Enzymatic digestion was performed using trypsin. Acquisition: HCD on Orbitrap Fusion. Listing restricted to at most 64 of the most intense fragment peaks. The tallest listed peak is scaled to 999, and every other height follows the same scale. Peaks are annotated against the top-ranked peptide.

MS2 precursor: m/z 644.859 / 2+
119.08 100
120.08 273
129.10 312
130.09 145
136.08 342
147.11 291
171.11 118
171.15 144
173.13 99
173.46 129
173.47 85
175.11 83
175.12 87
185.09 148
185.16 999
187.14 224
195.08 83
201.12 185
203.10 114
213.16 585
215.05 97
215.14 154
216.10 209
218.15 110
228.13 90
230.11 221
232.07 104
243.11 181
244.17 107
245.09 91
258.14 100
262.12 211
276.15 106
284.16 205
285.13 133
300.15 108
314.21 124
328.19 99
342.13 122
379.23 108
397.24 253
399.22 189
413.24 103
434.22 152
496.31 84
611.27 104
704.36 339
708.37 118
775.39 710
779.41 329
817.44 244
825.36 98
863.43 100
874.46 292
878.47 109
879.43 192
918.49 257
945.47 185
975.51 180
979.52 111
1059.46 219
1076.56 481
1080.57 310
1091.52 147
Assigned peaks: y1 147.11 | y4 434.22 | y7 704.36 | y8 775.39 | y9 874.46 | y10 975.51 | y11 1076.56 | b2 213.16 | b3 314.21 | y1-H2O 129.10 | y1-NH3 130.09 | b4-H2O 397.24 | b5-H2O 496.31 | a2 185.16 | internal VAG 228.13 | internal AGN 243.11
Interpretation: LVTTVAGNVTADK [confident]
Elemental formula: C55H97N15O20; Calculated mass: 1287.7034 Da; Intensity explained: 42%; Cleavages seen: 7 of 12; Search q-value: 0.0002; Order not fixed by the main ion series: L1-V2, G7-V9, T10-D12